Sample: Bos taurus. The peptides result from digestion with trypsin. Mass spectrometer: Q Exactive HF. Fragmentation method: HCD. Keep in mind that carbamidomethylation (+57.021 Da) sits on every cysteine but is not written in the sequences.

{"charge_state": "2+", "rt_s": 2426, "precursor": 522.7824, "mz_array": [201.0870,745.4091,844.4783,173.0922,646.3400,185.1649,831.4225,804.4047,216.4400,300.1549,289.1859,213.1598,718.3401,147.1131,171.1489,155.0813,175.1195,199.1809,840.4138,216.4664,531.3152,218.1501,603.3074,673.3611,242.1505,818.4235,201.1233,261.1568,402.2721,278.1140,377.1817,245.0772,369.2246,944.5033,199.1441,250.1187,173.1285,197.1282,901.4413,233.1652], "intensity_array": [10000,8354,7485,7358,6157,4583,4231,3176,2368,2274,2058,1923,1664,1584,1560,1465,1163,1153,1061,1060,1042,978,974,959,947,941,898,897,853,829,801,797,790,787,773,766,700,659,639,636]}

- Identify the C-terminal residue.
  K, that is, lysine.

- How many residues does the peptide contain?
  It contains 10 residues.

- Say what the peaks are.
  147.1131 y1 +K | 218.1501 y2 +A | 289.1859 y3 +A | 402.2721 y4 +I | 531.3152 y5 +E | 646.3400 y6 +D | 745.4091 y7 +V | 844.4783 y8 +V | 201.0870 b2 +AE | 300.1549 b3 +V | 201.1233 y2-17 | 173.0922 a2 | 171.1489 int VV-28 | 199.1441 int VV | 245.0772 int DE

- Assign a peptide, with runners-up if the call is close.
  {"AEVVDEIAAK": "secure, 99%"}

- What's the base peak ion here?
  It is b2 at m/z 201.0870: the first 2 residues (AE), charge 1+.

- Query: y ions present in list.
  y1, y2, y3, y4, y5, y6, y7 and y8.

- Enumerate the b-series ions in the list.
  b2 and b3.